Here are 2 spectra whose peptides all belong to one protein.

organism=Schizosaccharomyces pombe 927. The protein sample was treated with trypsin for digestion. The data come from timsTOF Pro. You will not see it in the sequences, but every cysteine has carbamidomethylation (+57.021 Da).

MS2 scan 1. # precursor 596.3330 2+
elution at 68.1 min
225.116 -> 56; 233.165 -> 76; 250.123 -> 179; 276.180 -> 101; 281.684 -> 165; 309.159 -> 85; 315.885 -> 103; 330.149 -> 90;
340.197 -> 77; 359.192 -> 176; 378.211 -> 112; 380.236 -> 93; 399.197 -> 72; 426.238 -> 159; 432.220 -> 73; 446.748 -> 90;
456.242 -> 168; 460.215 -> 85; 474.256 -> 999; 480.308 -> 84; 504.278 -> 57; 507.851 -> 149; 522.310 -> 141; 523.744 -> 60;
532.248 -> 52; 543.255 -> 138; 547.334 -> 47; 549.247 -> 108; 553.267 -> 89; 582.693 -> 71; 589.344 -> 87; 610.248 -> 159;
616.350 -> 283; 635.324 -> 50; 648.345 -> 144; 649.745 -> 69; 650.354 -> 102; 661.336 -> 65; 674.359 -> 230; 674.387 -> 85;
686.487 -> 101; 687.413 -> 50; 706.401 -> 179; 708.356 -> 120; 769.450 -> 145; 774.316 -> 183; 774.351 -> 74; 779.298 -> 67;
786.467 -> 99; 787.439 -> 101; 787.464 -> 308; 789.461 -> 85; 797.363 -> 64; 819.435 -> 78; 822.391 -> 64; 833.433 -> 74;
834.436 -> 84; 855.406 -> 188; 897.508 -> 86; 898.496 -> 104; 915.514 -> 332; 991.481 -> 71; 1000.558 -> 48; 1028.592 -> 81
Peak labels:
474.26: y(4)
674.36: y(6) +SI
787.46: y(7) +I
915.51: y(8) +Q
1028.59: y(9) +L
359.19: y(3)-18
456.24: y(4)-18
769.45: y(7)-18
897.51: y(8)-18
898.50: y(8)-17
Peptide candidates: {"YLQISIPETK": "99%"}

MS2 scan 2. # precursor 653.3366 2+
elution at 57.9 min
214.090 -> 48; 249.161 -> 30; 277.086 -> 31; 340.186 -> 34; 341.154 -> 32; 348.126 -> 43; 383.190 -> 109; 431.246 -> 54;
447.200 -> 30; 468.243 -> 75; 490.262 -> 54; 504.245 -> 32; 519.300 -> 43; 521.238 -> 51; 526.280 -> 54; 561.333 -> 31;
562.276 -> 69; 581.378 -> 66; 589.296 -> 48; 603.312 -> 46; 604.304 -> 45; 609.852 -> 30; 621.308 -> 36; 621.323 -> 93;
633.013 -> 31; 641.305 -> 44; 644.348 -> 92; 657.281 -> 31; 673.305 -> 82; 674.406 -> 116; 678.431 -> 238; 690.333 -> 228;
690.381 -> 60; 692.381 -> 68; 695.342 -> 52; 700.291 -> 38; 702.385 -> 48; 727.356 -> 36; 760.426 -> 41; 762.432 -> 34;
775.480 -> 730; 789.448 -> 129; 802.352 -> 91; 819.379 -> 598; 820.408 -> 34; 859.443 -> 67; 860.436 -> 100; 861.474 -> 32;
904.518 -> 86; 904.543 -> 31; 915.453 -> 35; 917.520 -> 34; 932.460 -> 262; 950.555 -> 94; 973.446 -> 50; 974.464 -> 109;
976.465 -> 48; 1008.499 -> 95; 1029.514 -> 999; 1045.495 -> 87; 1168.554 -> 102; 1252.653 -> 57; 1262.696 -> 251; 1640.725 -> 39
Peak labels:
562.28: y(4)
690.33: y(5) +Q
819.38: y(6) +E
932.46: y(7) +L
1029.51: y(8) +P
673.31: y(5)-17
802.35: y(6)-17
249.16: a(2)
340.19: int(PLE)
468.24: int(PLEQ)
Peptide candidates: {"YIPLEQMQQR": "99%"}
Further peaks fit a co-eluting peptide: LAAM[Oxidation]EPPPPVLR (2+), giving y(5) 581.38, y(6) 678.43, y(7) 775.48, y(8) 904.52

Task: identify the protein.
tRNA-aminoacylation cofactor arc1 (SPAC30C2.04, Q9P6K7).

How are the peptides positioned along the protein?
YLQISIPETK (70-79), YIPLEQMQQR (324-333).

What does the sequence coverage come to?
The covered part amounts to 20 of 450 residues (4%).